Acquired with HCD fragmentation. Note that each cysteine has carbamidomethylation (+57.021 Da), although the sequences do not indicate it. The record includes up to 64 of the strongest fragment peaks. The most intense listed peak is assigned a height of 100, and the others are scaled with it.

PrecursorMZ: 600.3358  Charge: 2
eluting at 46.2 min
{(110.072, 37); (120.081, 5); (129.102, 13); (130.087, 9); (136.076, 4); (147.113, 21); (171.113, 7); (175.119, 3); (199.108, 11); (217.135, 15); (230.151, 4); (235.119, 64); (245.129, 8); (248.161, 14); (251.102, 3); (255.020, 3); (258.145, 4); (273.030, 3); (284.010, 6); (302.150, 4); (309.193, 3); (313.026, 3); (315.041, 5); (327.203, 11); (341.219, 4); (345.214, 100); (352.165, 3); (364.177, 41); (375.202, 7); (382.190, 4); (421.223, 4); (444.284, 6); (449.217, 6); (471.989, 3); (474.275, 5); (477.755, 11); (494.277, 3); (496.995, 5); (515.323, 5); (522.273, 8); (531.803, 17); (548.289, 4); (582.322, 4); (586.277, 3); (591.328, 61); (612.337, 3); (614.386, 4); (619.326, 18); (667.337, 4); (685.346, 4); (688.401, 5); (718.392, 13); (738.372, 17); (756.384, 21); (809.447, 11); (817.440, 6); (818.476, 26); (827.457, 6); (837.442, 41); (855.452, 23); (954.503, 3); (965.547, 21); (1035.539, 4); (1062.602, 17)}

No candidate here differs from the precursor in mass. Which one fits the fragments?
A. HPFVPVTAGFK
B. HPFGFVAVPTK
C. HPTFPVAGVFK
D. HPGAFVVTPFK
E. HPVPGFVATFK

The answer is B.

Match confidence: confident, 99%
Assignments:
H immonium 110.07
F immonium 120.08
y1-H2O 129.10
y1-NH3 130.09
y1 147.11
internal VA 171.11
internal PT 199.11
internal PF-CO 217.14
y2-H2O 230.15
b2 235.12
internal PF 245.13
y2 248.16
internal PFG 302.15
y3-H2O 327.20
y3 345.21
internal FGF 352.17
b3-H2O 364.18
internal GFVA 375.20
b3 382.19
y4 444.28
internal PFGF 449.22
y9-H2O 2+ 474.28
y5 515.32
y10 2+ 531.80
internal PFGFV 548.29
b5 586.28
prec-H2O 2+ 591.33
y6 614.39
internal PFGFVA 619.33
b6-H2O 667.34
b6 685.35
b7-H2O 738.37
b7 756.38
y8 818.48
a8 827.46
b8-H2O 837.44
b8 855.45
y9 965.55
b10-H2O 1035.54
y10 1062.60